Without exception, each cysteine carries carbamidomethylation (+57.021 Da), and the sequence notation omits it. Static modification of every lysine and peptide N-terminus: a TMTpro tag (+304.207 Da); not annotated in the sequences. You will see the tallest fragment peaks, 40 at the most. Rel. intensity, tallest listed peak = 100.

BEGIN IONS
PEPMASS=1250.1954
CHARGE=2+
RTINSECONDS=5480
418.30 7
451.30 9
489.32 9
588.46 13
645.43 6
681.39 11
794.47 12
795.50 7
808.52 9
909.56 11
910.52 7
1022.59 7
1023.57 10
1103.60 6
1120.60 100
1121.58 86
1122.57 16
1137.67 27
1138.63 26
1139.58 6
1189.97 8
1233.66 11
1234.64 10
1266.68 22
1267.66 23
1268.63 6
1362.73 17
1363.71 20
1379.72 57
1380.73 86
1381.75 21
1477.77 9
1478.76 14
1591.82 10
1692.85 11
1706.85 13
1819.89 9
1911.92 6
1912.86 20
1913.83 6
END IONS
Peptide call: LAVGYTLDEIPNDITEK, very high
Monoisotopic mass: 2498.3765 Da | Precursor error: -0.1 ppm | Intensity explained: 61% | Bond coverage: 13 of 16 | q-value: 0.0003 | From protein: Carbamoyl phosphate synthase large chain (carB, A0A291Q485) | Taxon: Streptomyces formicae | Precursor neutral mass: 2498.376 Da
Fragment annotation: {"b1": 418.30, "y1": 451.30, "b2": 489.32, "b3": 588.46, "b4": 645.43, "y3": 681.39, "y4": 794.47, "y4 isotope": 795.50, "b5": 808.52, "y5 or b6": 909.56, "b7": 1022.59, "y6": 1023.57, "y7-NH3": 1103.60, "y7": 1120.60, "y7 isotope": 1121.58, "b8": 1137.67, "y8": 1233.66, "y8 isotope": 1234.64, "b9": 1266.68, "y9": 1362.73, "b10": 1379.72, "y10": 1477.77, "y14": 1911.92}

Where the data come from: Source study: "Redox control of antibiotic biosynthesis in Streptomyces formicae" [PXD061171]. The sample is from Streptomyces formicae. Sample conditions: material: whole-cell biomass; medium: SFM agar; time: 5 days growth. Digest: trypsin. The spectra come from Orbitrap Eclipse, and fragmentation was by CID. Fragment m/z values are accurate only to about 0.5.